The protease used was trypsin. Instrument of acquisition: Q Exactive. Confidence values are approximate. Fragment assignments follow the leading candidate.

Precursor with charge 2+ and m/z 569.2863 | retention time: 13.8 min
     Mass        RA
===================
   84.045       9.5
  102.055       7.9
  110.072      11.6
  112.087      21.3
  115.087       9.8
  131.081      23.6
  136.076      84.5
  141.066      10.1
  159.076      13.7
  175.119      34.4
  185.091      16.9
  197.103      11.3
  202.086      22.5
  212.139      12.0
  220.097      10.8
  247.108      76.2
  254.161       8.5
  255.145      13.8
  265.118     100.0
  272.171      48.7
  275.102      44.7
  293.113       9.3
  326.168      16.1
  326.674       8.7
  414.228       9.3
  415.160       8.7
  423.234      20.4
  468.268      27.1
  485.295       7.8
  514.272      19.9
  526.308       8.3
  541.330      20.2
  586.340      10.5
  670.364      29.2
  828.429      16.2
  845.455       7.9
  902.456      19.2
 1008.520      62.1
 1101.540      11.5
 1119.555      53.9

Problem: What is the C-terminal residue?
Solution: Arginine, i.e. R.

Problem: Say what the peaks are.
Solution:
* 175.119 = y1
* 272.171 = y2
* 485.295 = y4
* 586.340 = y5
* 845.455 = y8
* 423.234 = y8^2
* 1008.520 = y9
* 293.113 = b2
* 254.161 = y2-H2O
* 255.145 = y2-NH3
* 468.268 = y4-NH3
* 670.364 = y6-NH3
* 828.429 = y8-NH3
* 414.228 = y8-H2O^2
* 275.102 = b2-H2O
* 102.055 = a1
* 265.118 = a2
* 131.081 = internal GT-CO
* 141.066 = internal GT-H2O
* 159.076 = internal GT
* 84.045 = E-H2O immonium
* 112.087 = R-NH3 immonium
* 136.076 = Y immonium

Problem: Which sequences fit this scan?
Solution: EYGTTTGRPR
ID confidence: 99%
Could also be: nothing close

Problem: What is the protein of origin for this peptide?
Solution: Adenylosuccinate synthetase (purA, A0A0B6AKS1), residues 295 to 304.

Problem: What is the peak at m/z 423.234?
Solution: Ion: y8^2. m/z: 423.234. Corresponds to the last 8 residues (GTTTGRPR), charge 2+.

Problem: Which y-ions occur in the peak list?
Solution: y1, y2, y4, y5, y8 and y9.

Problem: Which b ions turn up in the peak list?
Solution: b2.